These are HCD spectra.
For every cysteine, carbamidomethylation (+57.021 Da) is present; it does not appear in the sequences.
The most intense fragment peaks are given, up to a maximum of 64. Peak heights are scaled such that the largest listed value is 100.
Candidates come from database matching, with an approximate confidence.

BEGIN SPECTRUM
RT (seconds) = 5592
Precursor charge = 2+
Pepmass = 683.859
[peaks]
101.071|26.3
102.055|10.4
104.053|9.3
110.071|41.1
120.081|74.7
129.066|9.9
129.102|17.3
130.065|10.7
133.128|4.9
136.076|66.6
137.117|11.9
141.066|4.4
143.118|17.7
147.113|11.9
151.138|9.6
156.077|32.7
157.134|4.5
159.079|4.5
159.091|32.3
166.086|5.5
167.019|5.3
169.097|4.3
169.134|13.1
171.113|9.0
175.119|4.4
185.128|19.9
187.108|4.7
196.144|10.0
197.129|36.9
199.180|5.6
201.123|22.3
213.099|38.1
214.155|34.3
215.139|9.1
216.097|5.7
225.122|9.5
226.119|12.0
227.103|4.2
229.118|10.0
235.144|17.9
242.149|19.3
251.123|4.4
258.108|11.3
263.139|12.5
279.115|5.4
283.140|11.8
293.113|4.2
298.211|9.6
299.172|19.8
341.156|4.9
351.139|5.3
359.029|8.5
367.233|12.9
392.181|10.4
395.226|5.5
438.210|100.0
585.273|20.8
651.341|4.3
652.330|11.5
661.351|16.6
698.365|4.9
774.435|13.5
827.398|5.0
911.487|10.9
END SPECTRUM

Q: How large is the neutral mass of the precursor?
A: It is 1365.703 Da, since (m/z − 1.00728) × 2 gives that value.

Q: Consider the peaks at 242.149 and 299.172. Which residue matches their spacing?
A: The distance between the peaks is 57.023, which fits the residue mass of glycine (G), 57.021.

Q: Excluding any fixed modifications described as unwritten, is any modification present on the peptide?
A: No, none.

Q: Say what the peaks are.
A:
* 156.077 = y1 +H
* 213.099 = y2 +G
* 341.156 = y3 +Q
* 438.210 = y4 +P
* 585.273 = y5 +F
* 698.365 = y6 +L
* 827.398 = y7 +E
* 242.149 = b2 +QL
* 299.172 = b3 +G
* 225.122 = b2-NH3
* 395.226 = b4-NH3
* 651.341 = b6-H2O
* 652.330 = b6-NH3
* 911.487 = b8-H2O
* 101.071 = a1
* 214.155 = a2
* 143.118 = internal-LG-CO
* 171.113 = internal-LG
* 226.119 = internal-PQ
* 258.108 = internal-QE
* 283.140 = internal-PQG
* 102.055 = imm E
* 110.071 = imm H
* 120.081 = imm F

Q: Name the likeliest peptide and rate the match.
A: QLGLQELFPQGH (prob. 0.99)

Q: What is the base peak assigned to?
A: m/z 438.210 = y4; the last 4 residues (PQGH), charge 1+.